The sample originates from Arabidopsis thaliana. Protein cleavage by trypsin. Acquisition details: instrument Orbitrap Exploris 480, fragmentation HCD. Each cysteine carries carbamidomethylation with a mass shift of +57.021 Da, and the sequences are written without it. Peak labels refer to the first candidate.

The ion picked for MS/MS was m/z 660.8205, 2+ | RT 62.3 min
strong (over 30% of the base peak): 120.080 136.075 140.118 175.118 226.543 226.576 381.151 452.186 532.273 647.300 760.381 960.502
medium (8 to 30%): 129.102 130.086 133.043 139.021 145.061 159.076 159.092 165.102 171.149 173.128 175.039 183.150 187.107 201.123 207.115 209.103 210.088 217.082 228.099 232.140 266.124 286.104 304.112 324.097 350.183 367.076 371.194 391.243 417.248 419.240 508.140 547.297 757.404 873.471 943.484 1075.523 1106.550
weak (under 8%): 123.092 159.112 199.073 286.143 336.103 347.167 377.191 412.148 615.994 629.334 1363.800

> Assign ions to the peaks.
{"y1": 175.118, "y3": 417.248, "y4": 532.273, "y5": 647.300, "y6": 760.381, "y7": 873.471, "y8": 960.502, "y9": 1075.523, "b2": 145.061, "y8-NH3": 943.484, "b3-H2O": 228.099, "STD-H2O internal": 286.104, "STD internal": 304.112}

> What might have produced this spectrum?
GSTDSILDDLER
Estimated confidence: 99%

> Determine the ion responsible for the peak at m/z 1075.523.
The ion y9 accounts for m/z 1075.523: the last 9 residues (DSILDDLER), charge 1+.

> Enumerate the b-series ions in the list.
b2.

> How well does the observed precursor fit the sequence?
Calculated m/z: 660.8175; error: +4.5 ppm.